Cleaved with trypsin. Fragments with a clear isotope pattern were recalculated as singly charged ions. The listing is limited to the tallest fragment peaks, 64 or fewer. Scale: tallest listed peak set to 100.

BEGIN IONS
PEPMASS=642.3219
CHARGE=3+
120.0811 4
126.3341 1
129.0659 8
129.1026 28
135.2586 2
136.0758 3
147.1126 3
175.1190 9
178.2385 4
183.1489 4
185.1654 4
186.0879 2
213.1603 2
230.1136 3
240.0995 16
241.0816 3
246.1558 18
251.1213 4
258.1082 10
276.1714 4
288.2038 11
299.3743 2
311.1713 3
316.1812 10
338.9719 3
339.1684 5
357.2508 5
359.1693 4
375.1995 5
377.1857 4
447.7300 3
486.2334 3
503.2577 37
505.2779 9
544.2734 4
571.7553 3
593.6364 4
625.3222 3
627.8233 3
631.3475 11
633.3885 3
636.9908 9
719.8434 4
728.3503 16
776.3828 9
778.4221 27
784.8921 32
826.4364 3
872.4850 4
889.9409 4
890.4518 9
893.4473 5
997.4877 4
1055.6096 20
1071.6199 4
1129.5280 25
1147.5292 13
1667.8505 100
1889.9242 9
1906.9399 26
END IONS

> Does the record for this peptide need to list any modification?
No.

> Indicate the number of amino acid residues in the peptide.
15 amino acid residues.

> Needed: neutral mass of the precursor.
1923.944 Da, which is the difference m/z − 1.00728 multiplied by 3.

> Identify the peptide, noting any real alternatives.
EQVLNRYEDFKQEAR
Estimated probability: 99%

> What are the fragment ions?
Imm-F at 120.0811, Imm-Y at 136.0758, y1 at 175.1190, internal VL-CO at 185.1654, internal VL at 213.1603, a2 at 230.1136, b2-H2O at 240.0995, b2-NH3 at 241.0816, y2 at 246.1558, b2 at 258.1082, internal FK at 276.1714, y5^2+ at 316.1812, b3-H2O at 339.1684, y3 at 375.1995, y4-NH3 at 486.2334, y4 at 503.2577, y5 at 631.3475, y11-NH3^2+ at 719.8434, y11^2+ at 728.3503, y12-NH3^2+ at 776.3828, y6 at 778.4221, y12^2+ at 784.8921, y14-NH3^2+ at 889.9409, y7 at 893.4473, b9-H2O at 1129.5280, b9 at 1147.5292, y13 at 1667.8505

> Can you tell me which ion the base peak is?
m/z 1667.8505 is assigned as y13, that is, the last 13 residues (VLNRYEDFKQEAR), charge 1+.

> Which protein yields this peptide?
Spectrin alpha chain isoform X1 (LOC118262349, A0A9R0DVP7, Spodoptera frugiperda), residues 24 to 38; it is shared, with other genes numbering 1.

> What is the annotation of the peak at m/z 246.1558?
You are looking at y2 at m/z 246.1558, which corresponds to the last 2 residues (AR), charge 1+.

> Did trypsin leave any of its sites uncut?
2, after R6 and K11.